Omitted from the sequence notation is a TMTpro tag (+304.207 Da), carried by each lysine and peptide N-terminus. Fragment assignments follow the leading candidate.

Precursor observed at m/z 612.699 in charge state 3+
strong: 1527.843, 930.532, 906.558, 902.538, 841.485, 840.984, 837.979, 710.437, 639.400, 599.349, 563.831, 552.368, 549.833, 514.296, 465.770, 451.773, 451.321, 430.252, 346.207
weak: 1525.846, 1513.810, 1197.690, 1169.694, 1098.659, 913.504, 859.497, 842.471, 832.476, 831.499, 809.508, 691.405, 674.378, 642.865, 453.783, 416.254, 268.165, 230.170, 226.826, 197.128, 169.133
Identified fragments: y1 +K = 451.321; y2 +T = 552.368; y3 +S = 639.400; y4 +A = 710.437; y5 +V = 809.508; y6 +P = 906.558; y6 2+ = 453.783; b3 +RTE = 691.405; b3 2+ = 346.207; b5 +PA = 859.497; b5 2+ = 430.252; b6 +A = 930.532; b6 2+ = 465.770; b7 2+ +P = 514.296; b8 2+ +V = 563.831; b9 +A = 1197.690; b9 2+ = 599.349; b10 2+ +S = 642.865; b3-NH3 = 674.378; b5-H2O = 841.485; b5-NH3 = 842.471; b6-NH3 = 913.504; a5 = 831.499; a6 = 902.538; a9 = 1169.694; int PV-CO = 169.133; int PV = 197.128; int APV = 268.165
Match: RTEPAAPVASTK
How sure: 0.99
PTMs: only the fixed ones | Formula: C68[13C]14H140N18[15N]4O24 | Theoretical neutral mass: 1835.0762 Da | Intensity explained: 76% | Bond coverage: 8 of 11 | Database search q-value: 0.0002 | Neutral mass: 1835.075 Da

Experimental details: The digestion used trypsin. What were the spectra measured on? Orbitrap Fusion Lumos.